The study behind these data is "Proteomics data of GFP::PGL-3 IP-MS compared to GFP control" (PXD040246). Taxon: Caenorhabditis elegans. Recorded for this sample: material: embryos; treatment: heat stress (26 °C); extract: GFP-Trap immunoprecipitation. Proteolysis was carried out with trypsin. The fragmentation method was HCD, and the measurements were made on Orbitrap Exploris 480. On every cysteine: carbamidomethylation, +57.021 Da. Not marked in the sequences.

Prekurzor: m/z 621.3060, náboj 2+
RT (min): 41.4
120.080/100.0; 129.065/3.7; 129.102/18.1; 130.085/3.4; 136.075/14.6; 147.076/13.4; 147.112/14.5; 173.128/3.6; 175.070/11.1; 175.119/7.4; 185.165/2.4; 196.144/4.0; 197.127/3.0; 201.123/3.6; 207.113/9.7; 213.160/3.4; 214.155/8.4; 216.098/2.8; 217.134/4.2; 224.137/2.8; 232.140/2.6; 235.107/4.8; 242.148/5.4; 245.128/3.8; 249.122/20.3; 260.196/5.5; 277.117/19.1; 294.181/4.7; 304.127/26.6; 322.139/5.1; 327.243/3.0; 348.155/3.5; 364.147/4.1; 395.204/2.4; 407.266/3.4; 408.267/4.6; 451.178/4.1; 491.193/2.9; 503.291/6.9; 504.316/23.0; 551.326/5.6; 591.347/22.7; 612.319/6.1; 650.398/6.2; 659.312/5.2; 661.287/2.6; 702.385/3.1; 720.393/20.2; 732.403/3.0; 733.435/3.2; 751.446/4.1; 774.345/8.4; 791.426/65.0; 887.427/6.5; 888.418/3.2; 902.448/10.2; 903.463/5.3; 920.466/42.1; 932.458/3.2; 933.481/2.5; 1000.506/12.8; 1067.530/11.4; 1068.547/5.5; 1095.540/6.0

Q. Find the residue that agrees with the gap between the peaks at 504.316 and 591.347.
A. Observed difference: 87.031. Matching residue: serine (S). Residue mass: 87.032.

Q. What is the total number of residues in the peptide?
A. Its length is 11 residues.

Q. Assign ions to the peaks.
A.
immonium F: 120.080
y7: 791.426
y8: 920.466
b3-H2O: 304.127
y4: 504.316
y5: 591.347
int. FE-CO: 249.122
y6: 720.393
int. FE: 277.117
y1-H2O: 129.102
y1: 147.112
a2: 147.076
y9: 1067.530
b2: 175.070
y8-H2O: 902.448
int. SF-CO: 207.113
y2: 260.196
b3: 322.139
int. SF: 235.107
int. PF-CO: 217.134
int. SFE: 364.147
b4: 451.178
int. PF: 245.128
int. FEA: 348.155
y1-NH3: 130.085
y3: 407.266
y6-H2O: 702.385

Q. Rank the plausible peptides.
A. SSFEAESPFLK
Confidence in the match: secure

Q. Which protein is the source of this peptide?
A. Protein PAT1 homolog 1 (patr-1, Q20374), residues 113 to 123.

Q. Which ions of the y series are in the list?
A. y1, y2, y3, y4, y5, y6, y7, y8 and y9.

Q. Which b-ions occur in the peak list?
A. b2, b3 and b4.